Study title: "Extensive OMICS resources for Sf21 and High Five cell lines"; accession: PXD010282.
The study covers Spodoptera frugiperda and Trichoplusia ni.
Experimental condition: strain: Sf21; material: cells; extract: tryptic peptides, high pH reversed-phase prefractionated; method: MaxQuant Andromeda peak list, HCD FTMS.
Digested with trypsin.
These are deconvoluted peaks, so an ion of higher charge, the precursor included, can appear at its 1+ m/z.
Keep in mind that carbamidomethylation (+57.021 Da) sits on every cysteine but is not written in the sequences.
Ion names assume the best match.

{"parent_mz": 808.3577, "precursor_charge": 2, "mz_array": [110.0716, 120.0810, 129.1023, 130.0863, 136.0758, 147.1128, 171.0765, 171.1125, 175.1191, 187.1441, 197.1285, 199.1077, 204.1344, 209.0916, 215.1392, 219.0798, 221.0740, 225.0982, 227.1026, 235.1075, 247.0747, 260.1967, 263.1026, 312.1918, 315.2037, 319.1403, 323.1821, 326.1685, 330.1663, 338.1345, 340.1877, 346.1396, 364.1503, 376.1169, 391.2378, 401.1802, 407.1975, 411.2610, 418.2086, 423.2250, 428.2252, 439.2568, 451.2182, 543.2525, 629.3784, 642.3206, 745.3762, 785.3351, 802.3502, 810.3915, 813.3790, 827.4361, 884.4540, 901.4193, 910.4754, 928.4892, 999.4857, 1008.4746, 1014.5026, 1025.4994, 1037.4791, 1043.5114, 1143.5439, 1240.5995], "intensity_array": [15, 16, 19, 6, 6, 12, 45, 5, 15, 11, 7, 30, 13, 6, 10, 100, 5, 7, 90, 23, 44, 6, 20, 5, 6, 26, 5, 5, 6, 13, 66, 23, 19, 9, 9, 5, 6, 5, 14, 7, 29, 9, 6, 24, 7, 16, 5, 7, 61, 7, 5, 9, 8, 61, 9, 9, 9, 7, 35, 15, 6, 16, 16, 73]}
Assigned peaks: 147.1128 -> y1, 204.1344 -> y2, 428.2252 -> y4, 543.2525 -> y5, 642.3206 -> y6, 802.3502 -> y7, 901.4193 -> y8, 451.2182 -> y8^2, 1014.5026 -> y9, 1143.5439 -> y10, 1240.5995 -> y11, 247.0747 -> b2, 376.1169 -> b3, 129.1023 -> y1-18, 130.0863 -> y1-17, 323.1821 -> y3-18, 219.0798 -> a2, 199.1077 -> int EP-28, 209.0916 -> int EP-18, 225.0982 -> int SH, 227.1026 -> int EP, 340.1877 -> int PEI, 439.2568 -> int PEIV, 110.0716 -> imm(H)
Peptide: DMEPEIVCVDSHGK
Probability: 99%
Theoretical neutral mass: 1614.7018 Da | Matched intensity: 63% | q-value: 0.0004 | Stretches of unproven order: D1-M2, S11-H12